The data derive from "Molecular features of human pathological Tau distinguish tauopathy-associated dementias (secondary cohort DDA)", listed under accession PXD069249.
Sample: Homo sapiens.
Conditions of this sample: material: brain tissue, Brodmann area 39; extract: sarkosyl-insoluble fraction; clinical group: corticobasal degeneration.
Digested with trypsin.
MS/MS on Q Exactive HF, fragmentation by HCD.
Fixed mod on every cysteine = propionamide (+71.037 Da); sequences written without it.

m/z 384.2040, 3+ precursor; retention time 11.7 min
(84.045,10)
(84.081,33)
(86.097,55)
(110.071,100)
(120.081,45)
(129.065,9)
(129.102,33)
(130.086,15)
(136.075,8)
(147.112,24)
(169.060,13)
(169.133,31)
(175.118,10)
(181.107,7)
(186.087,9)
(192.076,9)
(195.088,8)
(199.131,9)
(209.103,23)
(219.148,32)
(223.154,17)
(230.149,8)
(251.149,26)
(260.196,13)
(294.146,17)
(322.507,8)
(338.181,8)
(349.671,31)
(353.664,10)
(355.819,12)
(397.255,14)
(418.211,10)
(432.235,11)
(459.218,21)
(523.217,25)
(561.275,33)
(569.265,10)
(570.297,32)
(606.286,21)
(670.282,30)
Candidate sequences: {"GQHGSSSLHIK": "good"}
Modifications: none; Precursor error: +1.0 ppm; Share of listed intensity explained: 41%; Cleavages seen: 4 of 10; Precursor neutral mass: 1149.590 Da; Order taken from the database: G1-Q2, H3-L8
Ions assigned:
- 84.045: Q-NH3 immonium
- 84.081: K-NH3 immonium
- 86.097: L/I immonium
- 110.071: H immonium
- 129.102: y1-H2O
- 130.086: y1-NH3
- 147.112: y1
- 169.060: b2-NH3
- 186.087: b2
- 199.131: y3(2+)
- 260.196: y2
- 322.507: y9(3+)
- 338.181: SLH internal
- 397.255: y3